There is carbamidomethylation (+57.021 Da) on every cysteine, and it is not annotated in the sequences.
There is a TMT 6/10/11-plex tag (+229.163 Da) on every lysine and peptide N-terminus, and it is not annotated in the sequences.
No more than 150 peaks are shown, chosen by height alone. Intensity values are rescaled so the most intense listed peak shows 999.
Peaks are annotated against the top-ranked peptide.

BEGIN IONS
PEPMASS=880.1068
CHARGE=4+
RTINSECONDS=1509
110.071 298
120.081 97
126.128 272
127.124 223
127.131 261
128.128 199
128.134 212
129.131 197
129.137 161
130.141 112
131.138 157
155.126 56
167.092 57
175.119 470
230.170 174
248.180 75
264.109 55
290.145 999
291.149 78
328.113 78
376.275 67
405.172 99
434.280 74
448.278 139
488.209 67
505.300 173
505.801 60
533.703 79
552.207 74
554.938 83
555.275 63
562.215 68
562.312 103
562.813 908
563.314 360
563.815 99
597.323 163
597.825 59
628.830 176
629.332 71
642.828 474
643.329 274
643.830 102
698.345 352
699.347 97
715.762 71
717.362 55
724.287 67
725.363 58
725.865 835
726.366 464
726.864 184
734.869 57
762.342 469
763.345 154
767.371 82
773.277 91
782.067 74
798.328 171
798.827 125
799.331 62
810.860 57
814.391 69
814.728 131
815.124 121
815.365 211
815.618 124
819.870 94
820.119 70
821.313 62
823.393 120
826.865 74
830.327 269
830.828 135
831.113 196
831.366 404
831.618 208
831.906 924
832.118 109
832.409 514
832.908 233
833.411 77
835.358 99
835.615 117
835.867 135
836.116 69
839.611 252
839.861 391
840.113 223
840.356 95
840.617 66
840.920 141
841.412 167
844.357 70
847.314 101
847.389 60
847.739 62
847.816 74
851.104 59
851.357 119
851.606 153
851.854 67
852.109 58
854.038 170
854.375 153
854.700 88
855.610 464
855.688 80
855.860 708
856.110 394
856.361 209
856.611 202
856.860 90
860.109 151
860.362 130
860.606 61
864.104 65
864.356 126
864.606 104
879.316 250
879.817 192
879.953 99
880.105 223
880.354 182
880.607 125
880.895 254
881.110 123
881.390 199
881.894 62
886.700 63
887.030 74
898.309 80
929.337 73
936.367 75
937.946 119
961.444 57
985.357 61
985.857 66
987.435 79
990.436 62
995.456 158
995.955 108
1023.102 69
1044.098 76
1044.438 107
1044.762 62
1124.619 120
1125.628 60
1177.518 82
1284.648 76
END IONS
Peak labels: 175.119 (y1); 290.145 (y2); 405.172 (y3); 552.207 (y4); 762.342 (y6); 929.337 (y7); 533.703 (y8^2); 562.215 (y9^2); 715.762 (y11^2); 773.277 (y12^2); 985.357 (y16^2); 448.278 (b4^2); 505.300 (b5^2); 1124.619 (b6); 562.813 (b6^2); 1284.648 (b7); 642.828 (b7^2); 488.209 (y4-CH4SO); 698.345 (y6-CH4SO); 831.366 (y7-H3PO4); 724.287 (y12-H3PO4^2); 830.327 (y14-H3PO4^2); 936.367 (y16-H3PO4^2); 725.865 (b9-H3PO4^2); 831.906 (b11-H3PO4^2); 937.946 (b13-H3PO4^2); 995.456 (b14-H3PO4^2); 1177.518 (b17-H3PO4^2); 855.610 (precursor-H3PO4^4); 864.104 (precursor-CH4SO^4); 880.105 (precursor^4); 328.113 (internal DPD); 110.071 (Imm-H); 120.081 (Imm-F); 230.170 (whole tag); 126.128 (reporter ion); 127.124 (reporter ion); 127.131 (reporter ion); 128.128 (reporter ion); 128.134 (reporter ion); 129.131 (reporter ion); 129.137 (reporter ion); 130.141 (reporter ion); 131.138 (reporter ion); 291.149 (y2 13C); 505.801 (b5^2 13C); 563.314 (b6^2 13C); 563.815 (b6^2 13C2); 643.329 (b7^2 13C); 643.830 (b7^2 13C2); 699.347 (y6-CH4SO 13C); 726.366 (b9-H3PO4^2 13C); 726.864 (b9-H3PO4^2 13C2); 763.345 (y6 13C); 830.828 (y14-H3PO4^2 13C); 832.409 (b11-H3PO4^2 13C); 832.908 (b11-H3PO4^2 13C2); 833.411 (b11-H3PO4^2 13C3); 855.860 (precursor-H3PO4^4 13C); 856.110 (precursor-H3PO4^4 13C2); 856.361 (precursor-H3PO4^4 13C3); 864.356 (precursor-CH4SO^4 13C); 864.606 (precursor-CH4SO^4 13C2); 880.354 (precursor^4 13C); 880.607 (precursor^4 13C2); 985.857 (y16^2 13C); 995.955 (b14-H3PO4^2 13C); 1125.628 (b6 13C)
Peptide: NKGHNDCPS(ph)PDPDDCFGHS(ph)PLM(ox)DDR
Conf.: very high, 99%
Formula: C132[13C]8H213N39[15N]2O55P2S3; Precursor mass error: +0.1 ppm; Cleavages seen: 15 of 24; Protein's organism: Danio rerio; Stretches of unproven order: N1-H4, P8-S9, P10-D13, C15-F16, P20-L21

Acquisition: Species: Danio rerio. Sample details: material: liver; extract: IMAC phosphopeptide enrichment; tmt mix: wild type and elovl6 knockout livers. The digesting enzyme was trypsin. Data were collected with HCD fragmentation on Q Exactive Plus.